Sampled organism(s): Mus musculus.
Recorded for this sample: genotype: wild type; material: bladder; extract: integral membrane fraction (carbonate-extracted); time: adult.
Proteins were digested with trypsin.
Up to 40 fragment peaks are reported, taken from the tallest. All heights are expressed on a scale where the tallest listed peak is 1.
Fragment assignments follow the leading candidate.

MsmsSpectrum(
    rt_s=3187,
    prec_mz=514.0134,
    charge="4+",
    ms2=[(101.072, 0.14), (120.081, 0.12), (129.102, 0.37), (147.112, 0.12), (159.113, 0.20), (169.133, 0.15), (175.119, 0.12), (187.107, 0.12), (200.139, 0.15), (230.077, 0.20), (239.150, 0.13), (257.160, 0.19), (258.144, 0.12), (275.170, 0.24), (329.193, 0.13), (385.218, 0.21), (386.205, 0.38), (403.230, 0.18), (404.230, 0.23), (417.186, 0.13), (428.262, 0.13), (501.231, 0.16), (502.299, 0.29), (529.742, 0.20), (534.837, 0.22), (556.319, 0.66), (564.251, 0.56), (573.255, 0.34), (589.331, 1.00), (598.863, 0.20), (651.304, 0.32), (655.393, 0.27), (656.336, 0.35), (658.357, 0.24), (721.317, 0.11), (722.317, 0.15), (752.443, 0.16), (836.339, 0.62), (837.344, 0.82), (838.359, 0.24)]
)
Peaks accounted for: y1 +R = 175.119 | y3 +GP = 329.193 | y4 +V = 428.262 | y6 +GA = 556.319 | y7 +V = 655.393 | y8 +P = 752.443 | b8 2+ = 417.186 | b10 2+ +PA = 501.231 | b11 2+ +G = 529.742 | b12 2+ +S = 573.255 | b14 2+ +VG = 651.304 | b12-H2O 2+ = 564.251
ID: (fo)-HGNRGEPGPAGSVGPVGAVGPR
How sure: very low, 30%
Precursor neutral mass: 2052.024 Da